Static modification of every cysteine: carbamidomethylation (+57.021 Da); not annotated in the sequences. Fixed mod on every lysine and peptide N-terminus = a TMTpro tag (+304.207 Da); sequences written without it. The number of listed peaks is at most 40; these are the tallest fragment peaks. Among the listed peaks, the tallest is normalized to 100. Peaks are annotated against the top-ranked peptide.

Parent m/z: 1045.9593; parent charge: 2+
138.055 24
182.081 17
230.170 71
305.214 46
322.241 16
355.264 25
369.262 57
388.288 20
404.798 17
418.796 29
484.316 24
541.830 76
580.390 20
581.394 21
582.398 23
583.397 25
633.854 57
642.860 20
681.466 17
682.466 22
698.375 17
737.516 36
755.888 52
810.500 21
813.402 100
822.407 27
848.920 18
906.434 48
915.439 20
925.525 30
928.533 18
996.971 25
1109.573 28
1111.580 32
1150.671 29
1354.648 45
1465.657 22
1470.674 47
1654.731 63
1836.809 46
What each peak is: 182.081 [y1]; 737.516 [b1]; 633.854 [b6-H3PO4++]; 698.375 [b7-H3PO4++]; 755.888 [b8-H3PO4++]; 813.402 [b9-H3PO4++]; 848.920 [b10-H3PO4++]; 906.434 [b11-H3PO4++]; 996.971 [precursor-H3PO4++]; 305.214 [tag ion]
Proposed sequence: KVMDS[+79.9663]DEDDADY
How sure: 99%
Modifications: phosphorylation on S5
Theoretical neutral mass: 2089.9048 Da
Precursor error: -0.4 ppm
Share of listed intensity explained: 31%
Protein: Programmed cell death protein 5 (Pdcd5, P56812)
Location: 115-126
Taxon: Mus musculus
Neutral mass: 2089.904 Da
Residues whose order the peaks leave open: V2-D11

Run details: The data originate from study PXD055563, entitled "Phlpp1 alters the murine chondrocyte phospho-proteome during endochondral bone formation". The specimen is from Mus musculus. Conditions of this sample: material: chondrocytes; extract: phosphopeptide enriched (Fe-NTA); fraction: 05. Proteolysis: trypsin. Spectrometer: Orbitrap Fusion Lumos.